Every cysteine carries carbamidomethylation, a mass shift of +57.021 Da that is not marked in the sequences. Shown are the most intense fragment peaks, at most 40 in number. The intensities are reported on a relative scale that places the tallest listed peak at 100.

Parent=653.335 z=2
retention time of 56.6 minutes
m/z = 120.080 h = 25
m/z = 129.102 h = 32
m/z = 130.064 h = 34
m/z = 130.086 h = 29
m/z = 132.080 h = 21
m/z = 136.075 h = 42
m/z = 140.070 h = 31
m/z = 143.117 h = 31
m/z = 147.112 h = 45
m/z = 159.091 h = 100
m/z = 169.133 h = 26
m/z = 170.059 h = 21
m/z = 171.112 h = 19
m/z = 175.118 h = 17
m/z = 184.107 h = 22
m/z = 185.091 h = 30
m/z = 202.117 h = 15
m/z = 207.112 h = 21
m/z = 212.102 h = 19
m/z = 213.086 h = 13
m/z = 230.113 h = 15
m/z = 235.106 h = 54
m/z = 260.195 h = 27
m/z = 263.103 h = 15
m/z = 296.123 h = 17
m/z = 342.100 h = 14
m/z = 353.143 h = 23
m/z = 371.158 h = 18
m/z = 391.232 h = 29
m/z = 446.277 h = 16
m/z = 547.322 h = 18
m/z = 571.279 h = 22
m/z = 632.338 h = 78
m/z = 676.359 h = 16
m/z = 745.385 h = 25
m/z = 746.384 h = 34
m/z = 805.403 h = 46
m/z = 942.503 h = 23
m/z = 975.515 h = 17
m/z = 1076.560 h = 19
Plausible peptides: {"QTTGIEETWLK": "near certain, 99%"}
Modified residues: none | Molecular formula: C58H92N14O20 | Neutral mass: 1304.655 Da | Stretches of unproven order: Q1-T2, G4-I5
Ions assigned: 159.09 = imm(W), 805.40 = y6, 147.11 = y1, 129.10 = y1-H2O, 130.09 = y1-NH3, 260.20 = y2, 212.10 = b2-H2O, 1076.56 = y9, 547.32 = y4, 371.16 = b4-NH3, 975.52 = y8, 446.28 = y3, 676.36 = y5, 202.12 = a2, 230.11 = b2, 213.09 = b2-NH3

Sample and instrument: This sample is of Mus musculus origin. Sample details: material: male germ cells; fraction: fraction 1. Protease: trypsin. Instrument = Q Exactive HF; fragmentation = HCD.